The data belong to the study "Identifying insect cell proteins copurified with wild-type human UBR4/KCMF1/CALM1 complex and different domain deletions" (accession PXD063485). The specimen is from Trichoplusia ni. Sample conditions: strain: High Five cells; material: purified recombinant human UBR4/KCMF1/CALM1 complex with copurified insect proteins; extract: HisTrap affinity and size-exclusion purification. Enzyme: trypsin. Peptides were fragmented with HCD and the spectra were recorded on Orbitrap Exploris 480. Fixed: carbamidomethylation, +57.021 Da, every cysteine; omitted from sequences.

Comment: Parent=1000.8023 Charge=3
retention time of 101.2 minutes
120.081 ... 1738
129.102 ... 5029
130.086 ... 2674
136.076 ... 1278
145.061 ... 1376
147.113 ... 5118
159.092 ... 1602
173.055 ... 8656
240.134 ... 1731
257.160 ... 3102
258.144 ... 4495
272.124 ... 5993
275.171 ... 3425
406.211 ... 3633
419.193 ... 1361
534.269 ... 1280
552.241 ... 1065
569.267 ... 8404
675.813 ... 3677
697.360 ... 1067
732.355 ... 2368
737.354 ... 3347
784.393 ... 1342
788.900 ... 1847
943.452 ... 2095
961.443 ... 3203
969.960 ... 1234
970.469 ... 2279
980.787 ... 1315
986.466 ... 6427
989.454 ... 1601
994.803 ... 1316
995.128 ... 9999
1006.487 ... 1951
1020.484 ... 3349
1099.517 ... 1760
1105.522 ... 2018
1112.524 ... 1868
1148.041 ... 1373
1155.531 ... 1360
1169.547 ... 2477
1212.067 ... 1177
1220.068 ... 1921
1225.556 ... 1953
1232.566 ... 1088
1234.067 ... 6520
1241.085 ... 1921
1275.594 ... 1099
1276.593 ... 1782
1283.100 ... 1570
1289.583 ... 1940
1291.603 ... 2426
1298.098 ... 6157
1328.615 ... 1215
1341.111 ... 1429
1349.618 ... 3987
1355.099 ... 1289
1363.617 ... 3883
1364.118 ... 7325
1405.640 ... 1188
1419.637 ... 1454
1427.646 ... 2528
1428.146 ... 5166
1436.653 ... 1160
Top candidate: (carb)-EVFTGVDQLRREFSACTPSNEQMQK (0.85)
Modified residues: carbamylation on the N-terminus | Molecular formula: C125H198N38O44S2 | Matched intensity: 67% | Backbone bonds with an ion: 13 of 24
Ions assigned: 995.13 p-NH3+++, 173.06 b1, 1364.12 b23++ 13C, 1234.07 b21++, 1298.10 b22++, 272.12 b2, 1428.15 b24++ 13C, 147.11 y1, 129.10 y1-H2O, 258.14 y2-NH3, 1363.62 b23++, 406.21 y3, 275.17 y2, 1020.48 b17++, 961.44 y8, 257.16 y2-H2O, 130.09 y1-NH3, 1427.65 b24++, 1169.55 b20++, 1291.60 y22++, 970.47 b16++ 13C, 943.45 y24+++, 1105.52 y18++, 1225.56 b21-NH3++, 1289.58 b22-NH3++, 1241.09 y21++, 1112.52 b19++, 120.08 Imm-F, 1283.10 y22-NH3++, 145.06 a1, 419.19 b3, 994.80 p-H2O+++, 1355.10 b23-NH3++, 534.27 y4, 969.96 b16++, 1232.57 y21-NH3++